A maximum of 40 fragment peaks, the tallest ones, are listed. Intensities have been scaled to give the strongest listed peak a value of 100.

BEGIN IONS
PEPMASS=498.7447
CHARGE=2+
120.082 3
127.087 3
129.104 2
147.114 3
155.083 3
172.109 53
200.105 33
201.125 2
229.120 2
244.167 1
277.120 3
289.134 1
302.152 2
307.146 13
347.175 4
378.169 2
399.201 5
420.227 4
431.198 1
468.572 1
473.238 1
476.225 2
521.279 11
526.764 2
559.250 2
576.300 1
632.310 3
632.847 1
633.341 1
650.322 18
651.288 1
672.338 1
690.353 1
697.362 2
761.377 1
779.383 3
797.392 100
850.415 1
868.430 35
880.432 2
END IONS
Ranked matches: {"(+57.02)-AAFETLC(+57.02)K": "75%", "something unlisted": "25%"}
Peak identities: y1 at 147.114, y2 at 307.146, y3 at 420.227, y4 at 521.279, y5 at 650.322, y6 at 797.392, y6++ at 399.201, y7 at 868.430, b2 at 200.105, b3 at 347.175, b6 at 690.353, y1-H2O at 129.104, y2-H2O at 289.134, y5-H2O at 632.310, y6-H2O at 779.383, y7-H2O at 850.415, b6-H2O at 672.338, a2 at 172.109, internal FE at 277.120, internal FET at 378.169, imm(F) at 120.082

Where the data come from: The sample derives from Diplonema papillatum. Experimental condition: strain: ATCC 50162; material: cells; medium: ocean salt medium with 1% horse serum and 0.04% yeast extract; time: late exponential phase. Enzyme: trypsin. The instrument used was LTQ Orbitrap Elite. Peaks come from MaxQuant's processed lists, in which most multiply charged fragments are given as 1+.